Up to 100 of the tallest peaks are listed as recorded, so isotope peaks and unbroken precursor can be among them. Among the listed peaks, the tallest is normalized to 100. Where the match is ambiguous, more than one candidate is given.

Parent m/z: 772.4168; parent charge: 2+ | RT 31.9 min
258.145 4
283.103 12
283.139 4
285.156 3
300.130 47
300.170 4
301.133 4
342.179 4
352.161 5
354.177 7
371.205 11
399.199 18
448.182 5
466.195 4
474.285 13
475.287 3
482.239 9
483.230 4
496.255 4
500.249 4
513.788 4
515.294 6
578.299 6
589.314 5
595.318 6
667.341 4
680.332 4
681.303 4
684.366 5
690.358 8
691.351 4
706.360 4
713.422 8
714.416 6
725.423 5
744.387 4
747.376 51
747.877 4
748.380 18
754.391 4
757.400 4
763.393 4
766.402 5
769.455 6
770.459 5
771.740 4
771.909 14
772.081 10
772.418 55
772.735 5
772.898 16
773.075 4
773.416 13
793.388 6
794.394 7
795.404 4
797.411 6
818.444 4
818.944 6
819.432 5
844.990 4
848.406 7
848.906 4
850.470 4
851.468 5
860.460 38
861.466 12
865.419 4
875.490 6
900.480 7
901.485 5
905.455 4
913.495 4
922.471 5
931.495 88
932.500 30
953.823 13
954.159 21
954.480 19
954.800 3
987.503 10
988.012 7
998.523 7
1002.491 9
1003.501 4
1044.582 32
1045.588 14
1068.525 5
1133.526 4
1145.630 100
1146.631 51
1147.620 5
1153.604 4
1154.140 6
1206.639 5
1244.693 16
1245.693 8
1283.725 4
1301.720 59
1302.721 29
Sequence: NQGVTIALGTDWLR (prob. 0.99)
Chemical formula: C68H110N20O21; Theoretical neutral mass: 1542.8154 Da; Mass error: +2.3 ppm; Explained intensity: 66%; Backbone bonds with an ion: 10 of 13; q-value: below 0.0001; Measured neutral mass: 1542.819 Da; Residues the ladder does not order: N1-Q2, W12-R14
Ions assigned: 258.145 int(GVT), 283.103 b3-NH3, 285.156 int(QGV), 300.130 b3, 300.170 int(WL), 301.133 b3 isotope, 371.205 a4, 399.199 b4, 474.285 y3, 475.287 y3 isotope, 482.239 b5-H2O, 500.249 b5, 513.788 y9-H2O++, 589.314 y4, 595.318 b6-H2O, 667.341 b7-NH3, 684.366 b7, 690.358 y5, 747.376 y6, 748.380 y6 isotope, 772.418 p++, 860.460 y7, 861.466 y7 isotope, 913.495 y8-H2O, 931.495 y8, 932.500 y8 isotope, 1044.582 y9, 1045.588 y9 isotope, 1145.630 y10, 1146.631 y10 isotope, 1244.693 y11, 1245.693 y11 isotope, 1301.720 y12, 1302.721 y12 isotope

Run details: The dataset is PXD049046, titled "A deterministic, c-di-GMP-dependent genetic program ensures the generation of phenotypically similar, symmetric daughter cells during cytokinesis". In terms of species, the sample is from Myxococcus xanthus. The sample: material: cells; treatment: biotin 100 µM and cephalexin 35 µg/ml; time: 4 h; medium: 1% CTT liquid medium; extract: streptavidin enrichment of biotinylated proteins, on-bead tryptic digest. Protein cleavage by trypsin. Precursors were fragmented using HCD; instrument: Orbitrap Exploris 480.